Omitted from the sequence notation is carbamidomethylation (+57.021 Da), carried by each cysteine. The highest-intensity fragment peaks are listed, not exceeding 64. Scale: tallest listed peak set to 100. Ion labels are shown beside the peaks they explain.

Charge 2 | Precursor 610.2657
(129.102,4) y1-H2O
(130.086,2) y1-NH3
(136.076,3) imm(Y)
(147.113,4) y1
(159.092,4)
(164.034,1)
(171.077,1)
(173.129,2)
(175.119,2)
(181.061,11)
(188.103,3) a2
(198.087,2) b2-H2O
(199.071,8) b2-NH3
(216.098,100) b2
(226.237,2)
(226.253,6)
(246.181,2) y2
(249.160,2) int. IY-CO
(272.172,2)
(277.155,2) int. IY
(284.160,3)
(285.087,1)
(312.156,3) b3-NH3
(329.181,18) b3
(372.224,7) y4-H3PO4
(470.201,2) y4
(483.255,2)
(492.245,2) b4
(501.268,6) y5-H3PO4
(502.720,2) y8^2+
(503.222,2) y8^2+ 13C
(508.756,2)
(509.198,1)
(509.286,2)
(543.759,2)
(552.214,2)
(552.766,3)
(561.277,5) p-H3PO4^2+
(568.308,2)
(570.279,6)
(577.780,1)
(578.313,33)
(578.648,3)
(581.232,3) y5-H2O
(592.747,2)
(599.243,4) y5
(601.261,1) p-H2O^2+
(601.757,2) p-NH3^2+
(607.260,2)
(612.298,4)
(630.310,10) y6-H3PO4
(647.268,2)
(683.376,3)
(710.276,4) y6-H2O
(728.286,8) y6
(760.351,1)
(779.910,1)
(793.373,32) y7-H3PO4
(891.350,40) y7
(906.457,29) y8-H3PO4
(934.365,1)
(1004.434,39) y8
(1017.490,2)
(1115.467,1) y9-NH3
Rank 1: SQIYEEGS(+79.97)VK 0.99
PTMs: phosphorylation on S8
Molecular formula: C49H79N12O22P
Calculated monoisotopic mass: 1218.5169 Da
Precursor error: -0.1 ppm
Matched intensity: 76%
Bond coverage: 7 of 9
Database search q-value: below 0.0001
Protein: Protein MODIFIER OF SNC1 1 (MOS1, Q9SB63)
Protein positions: 711-720
Taxon: Arabidopsis thaliana
Stretches of unproven order: S1-Q2, G7-S8

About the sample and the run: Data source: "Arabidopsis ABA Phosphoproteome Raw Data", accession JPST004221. Derived from Arabidopsis thaliana. Conditions of this sample: strain: Col-0; genotype: wild type; material: shoot; treatment: abscisic acid (ABA); dose: 50 µM; time: 90 min; extract: phosphopeptide enrichment (HAMMOC). Proteins were subjected to digestion with trypsin. Note that the data were acquired on Q Exactive with HCD fragmentation.